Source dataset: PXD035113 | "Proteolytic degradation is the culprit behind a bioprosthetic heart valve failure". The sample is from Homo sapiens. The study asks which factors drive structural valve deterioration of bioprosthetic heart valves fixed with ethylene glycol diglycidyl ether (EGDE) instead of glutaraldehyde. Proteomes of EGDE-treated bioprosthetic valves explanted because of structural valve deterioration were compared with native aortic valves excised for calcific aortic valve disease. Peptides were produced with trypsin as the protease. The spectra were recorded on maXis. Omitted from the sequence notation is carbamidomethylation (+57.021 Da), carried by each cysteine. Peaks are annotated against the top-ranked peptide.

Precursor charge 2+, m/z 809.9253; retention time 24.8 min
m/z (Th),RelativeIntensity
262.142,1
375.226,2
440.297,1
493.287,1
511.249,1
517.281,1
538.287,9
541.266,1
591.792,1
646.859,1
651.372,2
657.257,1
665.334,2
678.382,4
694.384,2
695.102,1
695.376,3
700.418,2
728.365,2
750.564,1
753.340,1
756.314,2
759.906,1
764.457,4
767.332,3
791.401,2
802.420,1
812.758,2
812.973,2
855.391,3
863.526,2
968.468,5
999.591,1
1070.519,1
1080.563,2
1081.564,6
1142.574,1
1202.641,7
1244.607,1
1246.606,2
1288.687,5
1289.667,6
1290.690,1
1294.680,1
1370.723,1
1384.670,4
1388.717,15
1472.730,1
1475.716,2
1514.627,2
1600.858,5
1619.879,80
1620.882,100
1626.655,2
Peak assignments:
1388.717,y12
538.287,y4
1202.641,y10
1081.564,b10
1289.667,y11
968.468,b9
764.457,y6
855.391,b8
756.314,b7
863.526,y7
651.372,y5
375.226,y3
728.365,b13-NH3^2
262.142,y2
1370.723,y12-H2O
1244.607,b11
1472.730,b13
Best match: TEVSSN[Deamidated]HVLIYLDK, probability 85%; or another sequence or form, probability 15%
Modifications: deamidation on N6
Calculated mass: 1617.8250 Da
Precursor error: +6.8 ppm
Explained intensity: 22%
Cleavages seen: 10 of 13
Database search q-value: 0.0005
From protein: Alpha-2-macroglobulin (A2M, P01023)
Location: 1408-1421
Species: Homo sapiens
Residues whose order the peaks leave open: T1-E2, S5-H7